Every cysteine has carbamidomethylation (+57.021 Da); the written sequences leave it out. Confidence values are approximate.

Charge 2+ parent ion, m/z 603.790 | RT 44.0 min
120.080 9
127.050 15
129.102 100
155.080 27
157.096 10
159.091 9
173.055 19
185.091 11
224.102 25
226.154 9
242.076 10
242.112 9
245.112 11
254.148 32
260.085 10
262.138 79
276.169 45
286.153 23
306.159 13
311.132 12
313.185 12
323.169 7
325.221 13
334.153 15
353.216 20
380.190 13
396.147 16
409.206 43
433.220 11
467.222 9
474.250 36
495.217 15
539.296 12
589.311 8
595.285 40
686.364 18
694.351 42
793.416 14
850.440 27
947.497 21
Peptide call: GDSPGVVWFKD (very high)
Molecular formula: C56H79N13O17
Share of listed intensity explained: 89%
Bond coverage: 8 of 10
Protein match: Caspase-1 (CASP1, P29466)
Residues: 287-297
Species: Homo sapiens
Observed mass: 1205.565 Da
Ion assignments:
120.080 → imm F
129.102 → int GV-CO
155.080 → int PG
157.096 → int GV
159.091 → imm W
173.055 → b2
185.091 → int SP
224.102 → int SPG-H2O
242.076 → b3-H2O
242.112 → int SPG
245.112 → y2-NH3
254.148 → int PGV
260.085 → b3
262.138 → y2
276.169 → int FK
286.153 → int VW
306.159 → int WF-CO
334.153 → int WF
353.216 → int PGVV
396.147 → b5-H2O
409.206 → y3
433.220 → int VWF
474.250 → y8^2
495.217 → b6-H2O
539.296 → int PGVVW
595.285 → y4
686.364 → int PGVVWF
694.351 → y5
793.416 → y6
850.440 → y7
947.497 → y8

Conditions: The biological source of the sample is Homo sapiens. Fragmentation = HCD.